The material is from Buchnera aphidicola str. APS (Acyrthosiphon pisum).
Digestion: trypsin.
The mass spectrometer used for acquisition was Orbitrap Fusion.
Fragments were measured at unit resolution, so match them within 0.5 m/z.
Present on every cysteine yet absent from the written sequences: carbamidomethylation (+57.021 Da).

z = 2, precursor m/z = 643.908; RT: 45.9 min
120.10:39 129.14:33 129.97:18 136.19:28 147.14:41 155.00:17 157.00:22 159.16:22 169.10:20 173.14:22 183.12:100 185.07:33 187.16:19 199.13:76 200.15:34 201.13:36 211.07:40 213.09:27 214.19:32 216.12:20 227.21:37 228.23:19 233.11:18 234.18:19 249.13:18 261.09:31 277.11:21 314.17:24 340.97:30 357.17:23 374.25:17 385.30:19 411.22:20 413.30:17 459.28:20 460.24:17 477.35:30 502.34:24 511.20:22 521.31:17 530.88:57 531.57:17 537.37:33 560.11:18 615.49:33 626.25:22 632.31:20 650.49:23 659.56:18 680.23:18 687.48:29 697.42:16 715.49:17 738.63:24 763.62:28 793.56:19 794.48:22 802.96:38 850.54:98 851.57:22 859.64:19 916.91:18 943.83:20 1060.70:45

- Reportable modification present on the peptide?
  No reportable modification.

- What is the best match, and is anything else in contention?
  1) ILPISIIYINK - 99%

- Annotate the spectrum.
  129.14 -> y1-H2O | 136.19 -> imm. Y | 147.14 -> y1 | 199.13 -> a2 | 227.21 -> b2 | 261.09 -> y2 | 374.25 -> y3 | 530.88 -> y9++ | 537.37 -> y4 | 650.49 -> y5 | 763.62 -> y6 | 850.54 -> y7 | 851.57 -> y7 isotope | 1060.70 -> y9